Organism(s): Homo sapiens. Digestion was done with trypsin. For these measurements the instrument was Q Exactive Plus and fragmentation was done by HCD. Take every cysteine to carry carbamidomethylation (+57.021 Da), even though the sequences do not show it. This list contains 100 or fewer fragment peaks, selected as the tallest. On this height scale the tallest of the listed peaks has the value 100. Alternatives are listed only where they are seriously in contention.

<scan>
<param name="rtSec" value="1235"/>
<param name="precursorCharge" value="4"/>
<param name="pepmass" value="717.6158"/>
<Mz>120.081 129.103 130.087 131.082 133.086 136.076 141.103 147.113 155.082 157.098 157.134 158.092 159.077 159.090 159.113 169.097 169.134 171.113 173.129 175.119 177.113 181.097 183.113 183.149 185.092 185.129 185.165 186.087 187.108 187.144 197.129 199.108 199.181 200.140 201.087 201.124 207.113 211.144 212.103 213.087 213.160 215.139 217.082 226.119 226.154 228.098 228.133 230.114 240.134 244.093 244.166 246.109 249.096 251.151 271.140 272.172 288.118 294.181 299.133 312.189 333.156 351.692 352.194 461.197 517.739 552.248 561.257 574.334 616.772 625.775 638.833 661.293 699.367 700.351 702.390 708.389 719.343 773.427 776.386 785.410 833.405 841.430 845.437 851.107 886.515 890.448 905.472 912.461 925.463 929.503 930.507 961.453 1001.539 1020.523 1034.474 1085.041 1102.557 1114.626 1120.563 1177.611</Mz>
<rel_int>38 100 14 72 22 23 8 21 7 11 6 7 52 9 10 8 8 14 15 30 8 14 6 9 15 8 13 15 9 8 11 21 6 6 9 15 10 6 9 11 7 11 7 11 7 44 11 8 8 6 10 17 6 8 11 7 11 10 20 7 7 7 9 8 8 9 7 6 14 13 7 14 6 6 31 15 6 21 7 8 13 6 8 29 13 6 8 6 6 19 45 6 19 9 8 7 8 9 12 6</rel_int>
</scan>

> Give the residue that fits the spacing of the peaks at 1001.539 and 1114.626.
Gap of 113.087 observed, consistent with residue mass 113.084 for leucine or isoleucine (L/I).

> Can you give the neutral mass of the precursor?
Taking the proton mass 1.00728 off the m/z and then multiplying by 4 gives 2866.434 Da.

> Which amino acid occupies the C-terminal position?
It is lysine (K).

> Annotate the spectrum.
y1-H2O at 129.103, y1-NH3 at 130.087, a2 at 131.082, y1 at 147.113, b2 at 159.077, int. ASA-H2O at 212.103, y2-H2O at 226.154, b3-H2O at 228.098, int. ASA at 230.114, y2 at 244.166, b3 at 246.109, b4-H2O at 299.133, y5 at 574.334, b8 at 699.367, y7 at 702.390, y8 at 773.427, y16++ at 841.430, y24+++ at 851.107, y9 at 886.515, y17++ at 905.472, y10 at 1001.539, y19++ at 1020.523, y20++ at 1085.041, y11 at 1114.626, y21++ at 1120.563

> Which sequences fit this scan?
SASAPTLAETEKETAEHLDLAGASSRPK (confidence 99%)

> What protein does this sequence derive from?
Isoform 2 of Liprin-beta-1 (PPFIBP1, Q86W92-2), residues 532 to 559.